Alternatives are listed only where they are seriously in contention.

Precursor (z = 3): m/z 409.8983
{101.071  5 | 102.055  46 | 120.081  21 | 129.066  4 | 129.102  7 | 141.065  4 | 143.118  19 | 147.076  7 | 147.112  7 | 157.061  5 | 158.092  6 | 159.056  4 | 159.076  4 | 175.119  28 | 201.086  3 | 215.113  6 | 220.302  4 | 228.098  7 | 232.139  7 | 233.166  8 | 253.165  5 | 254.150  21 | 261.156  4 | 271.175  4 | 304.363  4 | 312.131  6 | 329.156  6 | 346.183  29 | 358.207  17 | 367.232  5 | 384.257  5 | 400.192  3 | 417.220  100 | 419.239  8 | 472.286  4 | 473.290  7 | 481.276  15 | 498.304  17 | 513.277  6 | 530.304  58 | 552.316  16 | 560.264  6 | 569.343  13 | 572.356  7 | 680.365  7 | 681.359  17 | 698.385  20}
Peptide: QK(me)LNAEIANGR 55% / QK(me)LNAELANGR 35%
Leucine and isoleucine cannot be told apart here.
Explained peaks, assuming the first: [(101.071, "a1"), (102.055, "E immonium"), (158.092, "y1-NH3"), (175.119, "y1"), (201.086, "internal-AE"), (215.113, "y2-NH3"), (232.139, "y2"), (253.165, "b2-H2O"), (254.150, "b2-NH3"), (271.175, "b2"), (329.156, "y3-NH3"), (346.183, "y3"), (367.232, "b3-NH3"), (384.257, "b3"), (400.192, "y4-NH3"), (417.220, "y4"), (481.276, "b4-NH3"), (498.304, "b4"), (513.277, "y5-NH3"), (530.304, "y5"), (552.316, "b5-NH3"), (569.343, "b5"), (680.365, "b6-H2O"), (681.359, "b6-NH3"), (698.385, "b6")]

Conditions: The sample was obtained from Prorocentrum donghaiense. Enzymatic digestion was performed using trypsin. Peptides were fragmented with HCD and the spectra were recorded on Q Exactive HF.